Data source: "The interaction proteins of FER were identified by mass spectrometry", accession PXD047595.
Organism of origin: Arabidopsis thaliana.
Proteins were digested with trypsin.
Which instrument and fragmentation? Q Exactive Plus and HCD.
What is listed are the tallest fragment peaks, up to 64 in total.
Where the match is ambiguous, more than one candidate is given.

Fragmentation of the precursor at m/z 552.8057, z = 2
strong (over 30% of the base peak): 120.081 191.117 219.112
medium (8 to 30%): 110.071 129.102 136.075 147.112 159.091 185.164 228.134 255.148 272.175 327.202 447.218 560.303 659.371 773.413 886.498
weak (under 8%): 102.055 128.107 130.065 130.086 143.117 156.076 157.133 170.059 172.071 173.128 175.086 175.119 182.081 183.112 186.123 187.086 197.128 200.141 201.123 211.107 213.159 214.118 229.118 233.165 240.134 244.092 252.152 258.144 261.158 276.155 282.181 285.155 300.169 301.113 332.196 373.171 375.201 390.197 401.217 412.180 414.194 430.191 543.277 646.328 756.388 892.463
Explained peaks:
147.112 → y1 +K
276.155 → y2 +E
390.197 → y3 +N
447.218 → y4 +G
560.303 → y5 +L
659.371 → y6 +V
773.413 → y7 +N
886.498 → y8 +L
219.112 → b2 +AF
332.196 → b3 +L
129.102 → y1-H2O
130.086 → y1-NH3
258.144 → y2-H2O
373.171 → y3-NH3
430.191 → y4-NH3
543.277 → y5-NH3
756.388 → y7-NH3
191.117 → a2
172.071 → internal-GN
185.164 → internal-VL-CO
186.123 → internal-NV-CO
213.159 → internal-VL
214.118 → internal-NV
228.134 → internal-LN
233.165 → internal-FL-CO
244.092 → internal-NE
261.158 → internal-FL
285.155 → internal-LGN
301.113 → internal-GNE
327.202 → internal-LNV
375.201 → internal-FLN
414.194 → internal-LGNE
102.055 → imm. E
120.081 → imm. F
Potential peptides:
1. AFLNVLGNEK (99%)
Modifications: none | Chemical formula: C50H81N13O15 | Error: -0.6 ppm | Explained intensity: 73% | Backbone bonds with an ion: 8 of 9 | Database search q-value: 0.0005 | Precursor neutral mass: 1103.597 Da | Peptide ends: one end was not made by the enzyme